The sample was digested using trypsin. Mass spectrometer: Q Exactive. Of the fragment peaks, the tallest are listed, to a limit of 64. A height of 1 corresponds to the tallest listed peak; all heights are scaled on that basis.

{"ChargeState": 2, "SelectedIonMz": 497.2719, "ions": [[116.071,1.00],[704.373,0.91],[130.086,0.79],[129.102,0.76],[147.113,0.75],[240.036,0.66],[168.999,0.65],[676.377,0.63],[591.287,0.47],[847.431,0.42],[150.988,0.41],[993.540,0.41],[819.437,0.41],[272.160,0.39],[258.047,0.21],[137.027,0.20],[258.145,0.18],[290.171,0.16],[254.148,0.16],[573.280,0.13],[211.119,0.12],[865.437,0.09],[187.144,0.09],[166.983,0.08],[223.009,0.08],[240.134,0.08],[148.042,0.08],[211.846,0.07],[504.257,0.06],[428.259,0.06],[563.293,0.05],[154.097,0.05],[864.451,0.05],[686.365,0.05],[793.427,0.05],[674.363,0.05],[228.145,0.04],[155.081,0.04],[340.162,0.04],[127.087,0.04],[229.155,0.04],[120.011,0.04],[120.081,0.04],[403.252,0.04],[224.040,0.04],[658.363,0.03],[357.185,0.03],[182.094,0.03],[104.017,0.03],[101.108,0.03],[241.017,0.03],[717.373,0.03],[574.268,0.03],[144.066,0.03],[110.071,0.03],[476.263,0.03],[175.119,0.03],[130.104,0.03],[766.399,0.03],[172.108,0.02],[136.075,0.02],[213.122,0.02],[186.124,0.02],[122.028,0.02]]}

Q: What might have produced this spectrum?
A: AREFSLE(me)K
Est. probability: 0.90
Lower-ranked matches: none

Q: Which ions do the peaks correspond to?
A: 101.108: imm K | 120.081: imm F | 129.102: y(1)-H2O | 130.086: y(1)-NH3 | 130.104: y(1)-H2O iso1 | 147.113: y(1) | 211.119: b(2)-NH3 | 228.145: b(2) | 272.160: y(2)-H2O | 290.171: y(2) | 340.162: b(3)-NH3 | 357.185: b(3) | 403.252: y(3) | 476.263: a(4) | 504.257: b(4) | 563.293: a(5) | 573.280: b(5)-H2O | 591.287: b(5) | 676.377: a(6) | 686.365: b(6)-H2O | 704.373: b(6) | 766.399: y(6) | 819.437: a(7) | 847.431: b(7) | 993.540: p

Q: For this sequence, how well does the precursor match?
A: Against the calculated m/z of 497.2718, the error is +0.2 ppm.